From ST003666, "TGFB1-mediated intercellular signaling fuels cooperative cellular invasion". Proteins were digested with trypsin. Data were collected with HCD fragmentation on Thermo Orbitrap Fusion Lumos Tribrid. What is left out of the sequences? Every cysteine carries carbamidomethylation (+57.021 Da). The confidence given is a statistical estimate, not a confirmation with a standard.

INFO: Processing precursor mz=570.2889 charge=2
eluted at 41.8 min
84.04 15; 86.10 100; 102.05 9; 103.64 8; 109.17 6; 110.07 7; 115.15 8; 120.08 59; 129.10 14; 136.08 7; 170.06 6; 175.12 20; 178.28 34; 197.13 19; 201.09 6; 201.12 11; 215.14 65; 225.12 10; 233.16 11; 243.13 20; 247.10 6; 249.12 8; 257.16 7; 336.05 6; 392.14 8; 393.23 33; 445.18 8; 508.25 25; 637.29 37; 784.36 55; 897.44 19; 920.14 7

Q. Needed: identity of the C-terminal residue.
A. Arginine (R).

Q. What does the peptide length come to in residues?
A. A total of 9 residues.

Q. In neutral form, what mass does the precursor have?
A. The neutral mass is 1138.563 Da, from (m/z − 1.00728) × 2.

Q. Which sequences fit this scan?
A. ELIFEDFAR - 0.99

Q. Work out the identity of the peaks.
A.
imm. E-18	84.04
imm. L/I	86.10
a1	102.05
imm. F	120.08
y1	175.12
a2	215.14
b2-18	225.12
b2	243.13
int FED	392.14
y3	393.23
y4	508.25
y5	637.29
y6	784.36
y7	897.44

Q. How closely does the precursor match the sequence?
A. The computed m/z is 570.2902; the error is therefore -2.3 ppm.

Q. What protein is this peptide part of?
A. Protein Niban 2 (NIBAN2, Q96TA1), residues 521 to 529.

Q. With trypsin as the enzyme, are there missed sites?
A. No site was missed.